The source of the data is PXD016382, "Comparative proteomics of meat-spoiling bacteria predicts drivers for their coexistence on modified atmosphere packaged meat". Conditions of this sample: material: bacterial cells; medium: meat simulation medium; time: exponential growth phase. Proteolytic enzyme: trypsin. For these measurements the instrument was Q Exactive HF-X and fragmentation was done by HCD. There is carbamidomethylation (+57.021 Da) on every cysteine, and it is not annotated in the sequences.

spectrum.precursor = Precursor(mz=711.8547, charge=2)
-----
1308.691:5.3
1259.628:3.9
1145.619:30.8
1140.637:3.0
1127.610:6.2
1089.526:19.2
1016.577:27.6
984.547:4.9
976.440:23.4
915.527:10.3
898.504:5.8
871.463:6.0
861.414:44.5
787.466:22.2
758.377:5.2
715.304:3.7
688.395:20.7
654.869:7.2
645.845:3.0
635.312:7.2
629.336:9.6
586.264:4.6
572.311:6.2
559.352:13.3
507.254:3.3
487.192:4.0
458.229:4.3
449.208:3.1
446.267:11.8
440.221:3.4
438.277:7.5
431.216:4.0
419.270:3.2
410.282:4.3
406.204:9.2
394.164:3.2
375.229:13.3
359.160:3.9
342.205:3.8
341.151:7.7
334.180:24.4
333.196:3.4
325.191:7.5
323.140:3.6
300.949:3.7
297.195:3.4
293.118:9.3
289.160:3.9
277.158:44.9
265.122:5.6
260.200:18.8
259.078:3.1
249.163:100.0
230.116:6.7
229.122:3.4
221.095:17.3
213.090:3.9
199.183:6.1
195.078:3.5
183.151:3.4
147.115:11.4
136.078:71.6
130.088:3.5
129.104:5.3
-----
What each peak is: 147.115 [y1 +K], 375.229 [y3 +VE], 635.312 [y5 +ME], 861.414 [y7 +PE], 976.440 [y8 +D], 1089.526 [y9 +I], 1259.628 [y11 +GI], 221.095 [b2 +YG], 334.180 [b3 +I], 129.104 [y1-H2O], 130.088 [y1-NH3], 342.205 [int IID], 487.192 [int PEME], 586.264 [int PEMEV], 715.304 [int PEMEVE], 136.078 [imm Y]
First choice: YGIIDPEMEVEK - secure
Modifications: none
Monoisotopic mass: 1421.6748 Da
Share of listed intensity explained: 35%
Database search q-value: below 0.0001
Measured neutral mass: 1421.695 Da
Residues the ladder does not order: P6-E7, M8-E9, V10-E11
Looks chimeric with: LYETQVELADLK [z=2] - 260.200 [y2], 277.158 [b2], 406.204 [b3], 446.267 [y4], 507.254 [b4], 559.352 [y5], 688.395 [y6], 787.466 [y7], 915.527 [y8], 1016.577 [y9], 1145.619 [y10], 1308.691 [y11]